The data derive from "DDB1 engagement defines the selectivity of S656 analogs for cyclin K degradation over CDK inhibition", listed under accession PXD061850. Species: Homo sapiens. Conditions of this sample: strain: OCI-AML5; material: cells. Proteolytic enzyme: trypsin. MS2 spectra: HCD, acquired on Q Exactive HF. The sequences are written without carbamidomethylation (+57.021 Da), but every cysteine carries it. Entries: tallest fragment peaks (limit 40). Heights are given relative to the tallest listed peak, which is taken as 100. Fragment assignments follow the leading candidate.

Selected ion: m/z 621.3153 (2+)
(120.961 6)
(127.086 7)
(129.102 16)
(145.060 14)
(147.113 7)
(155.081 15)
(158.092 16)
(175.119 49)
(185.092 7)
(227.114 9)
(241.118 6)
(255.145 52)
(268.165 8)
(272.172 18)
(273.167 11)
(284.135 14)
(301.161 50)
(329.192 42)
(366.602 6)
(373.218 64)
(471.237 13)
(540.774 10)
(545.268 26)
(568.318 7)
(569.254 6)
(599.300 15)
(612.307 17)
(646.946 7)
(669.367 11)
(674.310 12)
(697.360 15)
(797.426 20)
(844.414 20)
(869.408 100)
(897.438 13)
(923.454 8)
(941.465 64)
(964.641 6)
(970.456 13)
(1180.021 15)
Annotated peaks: 127.086: internal PG-CO, 145.060: b2, 155.081: internal PG, 158.092: y1-NH3, 175.119: y1, 255.145: y2-NH3, 268.165: internal PGI, 272.172: y2, 273.167: a3, 284.135: b3-NH3, 301.161: b3, 373.218: y3, 471.237: y9^2, 540.774: y10-NH3^2, 545.268: y5, 568.318: b6, 569.254: internal PGIEGD, 612.307: prec-H2O^2, 669.367: a7, 674.310: y6, 697.360: b7, 844.414: y8, 869.408: b9, 923.454: y9-H2O, 941.465: y9, 970.456: b10
Best candidate: GSRPGIEGDTPR
Probability: 99%
Modifications: none; Precursor error: +0.0 ppm; Matched intensity: 78%; Protein: Isoform LCRMP-4 of Dihydropyrimidinase-related protein 3 (DPYSL3, Q14195-2); Location: 76-87; Taxon: Homo sapiens; Precursor neutral mass: 1240.616 Da; Termini: one end was not made by the enzyme